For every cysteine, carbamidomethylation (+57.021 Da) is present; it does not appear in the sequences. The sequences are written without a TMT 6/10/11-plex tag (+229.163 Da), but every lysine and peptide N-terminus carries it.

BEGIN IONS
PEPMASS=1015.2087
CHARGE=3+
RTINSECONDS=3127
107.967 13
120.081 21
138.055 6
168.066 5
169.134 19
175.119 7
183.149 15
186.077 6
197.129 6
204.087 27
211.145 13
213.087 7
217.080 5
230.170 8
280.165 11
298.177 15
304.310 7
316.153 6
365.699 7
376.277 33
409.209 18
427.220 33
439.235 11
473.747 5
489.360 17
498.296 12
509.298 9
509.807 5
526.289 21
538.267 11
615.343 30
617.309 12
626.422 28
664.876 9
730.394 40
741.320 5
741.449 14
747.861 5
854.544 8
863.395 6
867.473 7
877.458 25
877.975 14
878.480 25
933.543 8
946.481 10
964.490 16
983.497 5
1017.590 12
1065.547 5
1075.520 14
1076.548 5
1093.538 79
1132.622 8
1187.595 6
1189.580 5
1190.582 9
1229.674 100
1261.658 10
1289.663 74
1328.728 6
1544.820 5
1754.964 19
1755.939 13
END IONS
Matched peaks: 376.277 y1 +K, 489.360 y2 +I, 626.422 y3 +H, 741.449 y4 +D, 854.544 y5 +L, 1017.590 y6 +Y, 509.298 y6++, 1132.622 y7 +D, 1229.674 y8 +P, 615.343 y8++, 1328.728 y9 +V, 664.876 y9++, 1544.820 y11 +SE, 1754.964 y13 +PL, 877.975 y13++, 617.309 b4, 730.394 b5 +I, 877.458 b6 +F, 964.490 b7 +S, 1093.538 b8 +E, 1190.582 b9 +P, 1289.663 b10 +V, 946.481 b7-H2O, 1075.520 b8-H2O, 1065.547 a8, 1261.658 a10, 169.134 int. PV-CO, 183.149 int. PL-CO, 197.129 int. PV, 211.145 int. PL, 213.087 int. PD, 217.080 int. SE, 280.165 int. PLS-H2O, 298.177 int. PLS, 316.153 int. SEV, 427.220 int. PLSE, 526.289 int. PLSEV, 741.320 int. PDYLDH, 120.081 F immonium, 230.170 intact tag, 878.480 y13++ isotope
Ranked matches:
#1 DTGNIFSEPVPLSEVPDYLDHIK (99%)
Formula: C133[13C]8H217N29[15N]2O43
Calculated mass: 3042.5956 Da
Error: +2.9 ppm
Share of listed intensity explained: 80%
Backbone bonds with an ion: 17 of 22
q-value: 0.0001
Source protein: RCG56048 (Brpf1, A6IBQ0)
Precursor neutral mass: 3042.604 Da
Residues the ladder does not order: D1-N4, P11-L12, S13-E14

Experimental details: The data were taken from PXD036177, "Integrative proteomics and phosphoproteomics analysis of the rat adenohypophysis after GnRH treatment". Sample organism: Rattus norvegicus. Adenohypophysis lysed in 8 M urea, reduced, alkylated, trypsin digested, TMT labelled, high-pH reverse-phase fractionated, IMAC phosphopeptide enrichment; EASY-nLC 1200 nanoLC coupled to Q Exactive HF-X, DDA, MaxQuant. Experimental condition: material: adenohypophysis; multiplexed conditions: negative control and GnRH (gonadorelin) treated. The proteins underwent trypsin digestion. Fragmentation: HCD.